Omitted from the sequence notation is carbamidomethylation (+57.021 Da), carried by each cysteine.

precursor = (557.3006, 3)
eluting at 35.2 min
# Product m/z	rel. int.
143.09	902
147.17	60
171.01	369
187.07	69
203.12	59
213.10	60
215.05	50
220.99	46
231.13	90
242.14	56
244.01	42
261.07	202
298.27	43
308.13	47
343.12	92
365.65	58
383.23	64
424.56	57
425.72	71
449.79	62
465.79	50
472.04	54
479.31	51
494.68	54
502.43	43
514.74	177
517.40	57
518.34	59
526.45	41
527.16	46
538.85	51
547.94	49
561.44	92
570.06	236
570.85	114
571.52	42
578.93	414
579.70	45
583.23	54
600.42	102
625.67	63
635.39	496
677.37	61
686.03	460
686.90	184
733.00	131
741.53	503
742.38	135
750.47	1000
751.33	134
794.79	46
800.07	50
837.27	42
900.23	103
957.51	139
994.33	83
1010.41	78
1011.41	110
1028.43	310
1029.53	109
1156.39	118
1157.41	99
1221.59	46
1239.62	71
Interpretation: AVETLQANSRPIENK
Estimated probability: 0.99
PTMs: none
Molecular formula: C70H120N22O25
Precursor mass error: +0.3 ppm
Bonds covered: 10 of 14
From protein: Chaperonin GroEL (groEL, D6GT67)
Position in protein: 126-140
Species: Filifactor alocis
Stretches of unproven order: N8-R10, P11-E13
Fragment matches: a2 143.09 | y1 147.17 | b2 171.01 | y2-NH3 244.01 | y2 261.07 | b4-H2O 383.23 | y8^2 479.31 | y9^2 514.74 | y10-H2O^2 or y10-NH3^2 570.06 | y10^2 578.93 | y5-NH3 583.23 | y5 600.42 | y11^2 635.39 | y12^2 686.03 | y13-H2O^2 741.53 | y13^2 750.47 | y14^2 800.07 | y8 957.51 | y9-NH3 1011.41 | y9 1028.43 | y9 13C 1029.53 | y10 1156.39 | y10 13C 1157.41

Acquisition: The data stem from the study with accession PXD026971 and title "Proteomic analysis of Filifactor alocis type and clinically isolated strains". Source species: Filifactor alocis. Digest: trypsin. Acquisition: HCD on Orbitrap Fusion. Low-resolution MS/MS; allow 0.5 m/z on fragment masses.